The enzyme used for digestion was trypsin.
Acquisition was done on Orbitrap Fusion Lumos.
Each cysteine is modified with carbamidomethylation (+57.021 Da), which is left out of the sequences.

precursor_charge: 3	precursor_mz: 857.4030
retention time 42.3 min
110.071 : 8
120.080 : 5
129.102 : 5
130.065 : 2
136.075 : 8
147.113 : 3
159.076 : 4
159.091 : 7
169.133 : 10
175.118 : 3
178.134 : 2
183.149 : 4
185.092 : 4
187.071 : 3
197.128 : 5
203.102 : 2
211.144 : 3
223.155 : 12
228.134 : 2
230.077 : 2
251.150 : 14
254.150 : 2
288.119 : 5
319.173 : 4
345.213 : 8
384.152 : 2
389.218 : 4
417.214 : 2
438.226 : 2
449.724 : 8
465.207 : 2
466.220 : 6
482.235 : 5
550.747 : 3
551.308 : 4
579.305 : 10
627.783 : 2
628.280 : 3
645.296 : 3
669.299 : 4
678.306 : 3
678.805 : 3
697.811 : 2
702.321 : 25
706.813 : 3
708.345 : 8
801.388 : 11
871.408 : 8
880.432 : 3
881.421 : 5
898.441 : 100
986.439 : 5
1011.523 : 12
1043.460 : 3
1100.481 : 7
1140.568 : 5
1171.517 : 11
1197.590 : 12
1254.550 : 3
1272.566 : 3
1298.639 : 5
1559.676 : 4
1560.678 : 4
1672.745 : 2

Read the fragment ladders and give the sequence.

The neutral mass of the precursor (m/z 857.4030, 3+) is 2569.187 Da.

y series, C-terminal residue first, counted from water plus a proton (19.018):
y1 175.118: +156.100 = R
y3 319.173: +144.055 = a mass that would fit G + S
y4 482.235: +163.062 = Y
y5 645.296: +163.061 = Y
y6 702.321: +57.025 = G
y7 801.388: +99.067 = V
y8 898.441: +97.053 = P
y9 1011.523: +113.082 = L/I
y10 1140.568: +129.045 = E
y11 1197.590: +57.022 = G
y12 1298.639: +101.049 = T
Gap between the last y ion and the whole peptide (MH+): 1271.56 = residues not identified by this step

b ladder as read from the N-terminus, with a proton (1.007) as the base:
b? 466.220: +465.213 = residues not identified by this step
b? 579.305: +113.085 = L/I
b? 708.345: +129.040 = E
b? 871.408: +163.063 = Y
b? 986.439: +115.031 = maybe D
b? 1043.460: +57.021 = G
b? 1100.481: +57.021 = G
b? 1171.517: +71.036 = A
b? 1272.566: +101.049 = T
b? 1559.676: +287.110 = a mass that would fit T + W
b? 1672.745: +113.069 = L/I

So far the sequence reads [465.213 Da]LEY[115.031 Da]GGATTGELPVGYY[144.055 Da]R, with masses in place of the unread parts. Read L as L or I.

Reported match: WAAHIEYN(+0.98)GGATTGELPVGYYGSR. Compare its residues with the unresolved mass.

465.213 = WAAH (calculated 465.212)
115.031 = N(+0.98) (calculated 115.027)
144.055 = GS (calculated 144.053)
The peptide's calculated mass is 2569.187 Da.

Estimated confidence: near certain
Annotation: 110.071 imm(H), 136.075 imm(Y), 159.076 TG internal, 159.091 imm(W), 169.133 PV-CO internal, 175.118 y1, 183.149 LP-CO internal, 185.092 TT-H2O internal, 187.071 GE internal, 197.128 PV internal, 203.102 TT internal, 211.144 LP internal, 223.155 HI-CO internal, 230.077 N(+0.98)GG internal, 251.150 HI internal, 254.150 PVG internal, 288.119 TGE internal, 319.173 y3, 384.152 GYY internal, 417.214 PVGY internal, 438.226 a4, 449.724 y8^2, 465.207 y4-NH3, 466.220 b4, 482.235 y4, 550.747 b10^2, 551.308 a5, 579.305 b5, 627.783 b12-H2O^2, 628.280 b12-H2O^2 iso1, 645.296 y5, 678.306 b13-H2O^2, 678.805 b13-H2O^2 iso1, 702.321 y6, 706.813 b14-H2O^2, 708.345 b6, 801.388 y7, 871.408 b7, 880.432 y8-H2O, 881.421 y8-NH3, 898.441 y8, 986.439 b8, 1011.523 y9, 1043.460 b9, 1100.481 b10, 1140.568 y10, 1171.517 b11, 1197.590 y11, 1254.550 b12-H2O, 1272.566 b12, 1298.639 y12, 1559.676 b15, 1560.678 b15 iso1, 1672.745 b16